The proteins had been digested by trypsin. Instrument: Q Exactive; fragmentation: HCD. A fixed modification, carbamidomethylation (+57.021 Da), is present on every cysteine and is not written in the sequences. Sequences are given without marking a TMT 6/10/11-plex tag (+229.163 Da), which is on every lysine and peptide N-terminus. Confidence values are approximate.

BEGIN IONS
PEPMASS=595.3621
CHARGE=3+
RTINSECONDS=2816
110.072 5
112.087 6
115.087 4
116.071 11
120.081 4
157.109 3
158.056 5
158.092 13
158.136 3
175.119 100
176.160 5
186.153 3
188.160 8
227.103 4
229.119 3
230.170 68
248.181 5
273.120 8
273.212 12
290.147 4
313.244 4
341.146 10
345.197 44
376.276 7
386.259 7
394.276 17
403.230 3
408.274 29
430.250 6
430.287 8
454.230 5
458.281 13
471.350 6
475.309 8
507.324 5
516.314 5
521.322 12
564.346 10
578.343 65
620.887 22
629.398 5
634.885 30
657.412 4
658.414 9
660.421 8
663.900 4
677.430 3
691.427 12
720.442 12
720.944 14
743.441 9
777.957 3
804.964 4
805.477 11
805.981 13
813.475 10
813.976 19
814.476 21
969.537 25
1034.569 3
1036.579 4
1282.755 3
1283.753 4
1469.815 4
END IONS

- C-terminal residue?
  R = arginine.

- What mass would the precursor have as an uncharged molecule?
  1783.064 Da, where the mass equals 3 times (m/z − 1.00728).

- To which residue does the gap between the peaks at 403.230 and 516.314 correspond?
  Spacing 113.084 -> leucine or isoleucine (L/I), residue mass 113.084.

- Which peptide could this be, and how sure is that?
  DIKPENILIDR
How sure: fairly confident, 90%
Runners-up: DLKPENILLDR, doubtful, 5%
These differ only by I and L, which have the same mass.

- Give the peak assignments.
  175.12 = y1, 290.15 = y2, 403.23 = y3, 516.31 = y4, 629.40 = y5, 743.44 = y6, 969.54 = y8, 663.90 = y9²⁺, 720.44 = y10²⁺, 345.20 = b1, 458.28 = b2, 408.27 = b3²⁺, 521.32 = b5²⁺, 578.34 = b6²⁺, 634.89 = b7²⁺, 691.43 = b8²⁺, 805.48 = b10²⁺, 157.11 = y1-H2O, 158.09 = y1-NH3, 273.12 = y2-NH3, 430.29 = a2, 227.10 = PE internal, 229.12 = ID internal, 341.15 = PEN internal, 454.23 = PENI internal, 471.35 = IK internal, 112.09 = immonium R-NH3, 230.17 = whole tag, 720.94 = y10²⁺ 13C, 805.98 = b10²⁺ 13C

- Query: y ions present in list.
  y1, y2, y3, y4, y5, y6, y8, y9 and y10.